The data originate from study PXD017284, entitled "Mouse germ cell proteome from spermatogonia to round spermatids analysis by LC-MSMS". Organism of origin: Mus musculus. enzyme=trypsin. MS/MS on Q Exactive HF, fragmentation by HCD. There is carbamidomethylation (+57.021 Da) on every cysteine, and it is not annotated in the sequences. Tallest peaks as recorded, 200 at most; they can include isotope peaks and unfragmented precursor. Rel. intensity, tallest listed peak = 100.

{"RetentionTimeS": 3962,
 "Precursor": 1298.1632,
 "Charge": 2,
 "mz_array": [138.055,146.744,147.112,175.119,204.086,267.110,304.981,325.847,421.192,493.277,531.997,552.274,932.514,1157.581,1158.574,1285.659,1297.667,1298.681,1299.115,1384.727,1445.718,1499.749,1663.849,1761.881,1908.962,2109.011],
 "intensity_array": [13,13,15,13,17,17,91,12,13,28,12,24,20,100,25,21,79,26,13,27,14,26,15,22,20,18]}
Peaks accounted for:
  147.11 y(1)
  1285.66 y(12)
  1384.73 y(13)
  1499.75 y(14)
  1761.88 y(16)
  1908.96 y(17)
  1663.85 b(17)
Proposed peptides:
- ATGSAVSIFVYDVKPGAEEQTQVAK	highly likely
Mods: none | Cleavages seen: 7 of 24 | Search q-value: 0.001 | Species: Mus musculus | Stretches of unproven order: A1-I8, V10-Y11, K14-A17, E18-A24